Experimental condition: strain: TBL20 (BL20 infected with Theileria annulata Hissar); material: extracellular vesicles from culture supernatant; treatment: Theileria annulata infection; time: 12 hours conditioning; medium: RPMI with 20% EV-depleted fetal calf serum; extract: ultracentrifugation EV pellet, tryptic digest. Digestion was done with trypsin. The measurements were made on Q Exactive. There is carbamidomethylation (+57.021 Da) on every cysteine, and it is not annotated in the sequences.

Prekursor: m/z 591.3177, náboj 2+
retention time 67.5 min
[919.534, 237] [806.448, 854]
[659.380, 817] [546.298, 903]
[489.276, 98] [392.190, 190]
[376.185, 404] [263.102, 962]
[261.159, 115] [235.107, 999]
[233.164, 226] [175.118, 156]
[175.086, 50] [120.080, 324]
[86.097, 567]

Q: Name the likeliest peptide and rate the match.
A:
1) DFLFLGTNVR (confident)

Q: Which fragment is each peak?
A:
imm L/I 86.097
imm F 120.080
y1 175.118
FL-CO internal 233.164
a2 235.107
FL internal 261.159
b2 263.102
b3 376.185
y4 489.276
y5 546.298
y6 659.380
y7 806.448
y8 919.534

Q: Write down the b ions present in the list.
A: b2 and b3.

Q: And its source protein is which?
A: Lipopolysaccharide-binding protein (LBP, Q2TBI0), residues 468 to 477.

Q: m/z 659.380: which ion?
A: Ion: y6. m/z: 659.380. Corresponds to the last 6 residues (LGTNVR), charge 1+.